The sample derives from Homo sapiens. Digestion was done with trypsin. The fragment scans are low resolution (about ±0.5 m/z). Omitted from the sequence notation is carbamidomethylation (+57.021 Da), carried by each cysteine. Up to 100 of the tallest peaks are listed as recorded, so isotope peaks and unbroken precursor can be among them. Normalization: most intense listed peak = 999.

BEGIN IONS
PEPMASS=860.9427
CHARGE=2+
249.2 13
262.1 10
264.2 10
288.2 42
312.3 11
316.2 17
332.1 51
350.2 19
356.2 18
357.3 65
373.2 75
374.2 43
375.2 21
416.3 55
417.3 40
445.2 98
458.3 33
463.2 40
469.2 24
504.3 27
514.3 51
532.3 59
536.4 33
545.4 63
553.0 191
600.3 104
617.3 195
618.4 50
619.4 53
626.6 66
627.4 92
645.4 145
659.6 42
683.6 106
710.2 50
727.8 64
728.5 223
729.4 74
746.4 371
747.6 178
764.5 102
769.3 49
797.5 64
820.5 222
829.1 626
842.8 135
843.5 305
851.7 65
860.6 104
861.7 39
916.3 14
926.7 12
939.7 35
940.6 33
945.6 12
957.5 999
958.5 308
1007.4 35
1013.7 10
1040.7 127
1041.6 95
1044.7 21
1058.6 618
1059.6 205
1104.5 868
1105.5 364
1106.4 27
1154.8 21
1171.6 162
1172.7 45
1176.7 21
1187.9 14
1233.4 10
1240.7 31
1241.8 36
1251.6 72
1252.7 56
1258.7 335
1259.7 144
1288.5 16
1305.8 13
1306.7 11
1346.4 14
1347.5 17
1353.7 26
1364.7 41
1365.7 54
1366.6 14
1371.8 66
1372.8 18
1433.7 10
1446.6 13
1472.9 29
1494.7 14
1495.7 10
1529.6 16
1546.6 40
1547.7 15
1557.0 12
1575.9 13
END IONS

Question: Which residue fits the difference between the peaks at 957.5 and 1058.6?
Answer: A residue mass of 101.0, that of threonine (T), matches the observed gap of 101.1.

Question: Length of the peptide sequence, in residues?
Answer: It has 16 residues.

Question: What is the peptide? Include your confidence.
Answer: M[Oxidation]TTISLTPSNSNTPLK
Confidence: secure, 98%
Also possible: none

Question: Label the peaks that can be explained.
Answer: y9 at 957.5, y10 at 1058.6, b7-H2O at 746.4, y12 at 1258.7, y9 13C at 958.5, b8-H2O or y8-NH3 at 843.5, y10 13C at 1059.6, b7-H2O 13C at 747.6, y11 at 1171.6, b6-H2O at 645.4, y12 13C at 1259.7, b7 at 764.5, b4-H2O at 445.2, y13 at 1371.8, y3 at 357.3, b5-H2O at 532.3, b3-H2O at 332.1, y11 13C at 1172.7, b13 at 1364.7, b4 at 463.2, y4 at 458.3, y12-H2O at 1240.7, y14 at 1472.9, y13-H2O at 1353.7, b10-H2O at 1044.7, y13 13C at 1372.8

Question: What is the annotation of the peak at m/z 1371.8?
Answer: The ion y13 gives the peak at m/z 1371.8; it corresponds to the last 13 residues (ISLTPSNSNTPLK), charge 1+.

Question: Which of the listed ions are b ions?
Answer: b4, b7 and b13.

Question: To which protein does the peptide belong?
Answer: DNA-binding protein RFX7 (RFX7, Q2KHR2), residues 475 to 490.

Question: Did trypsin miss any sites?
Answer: None were missed.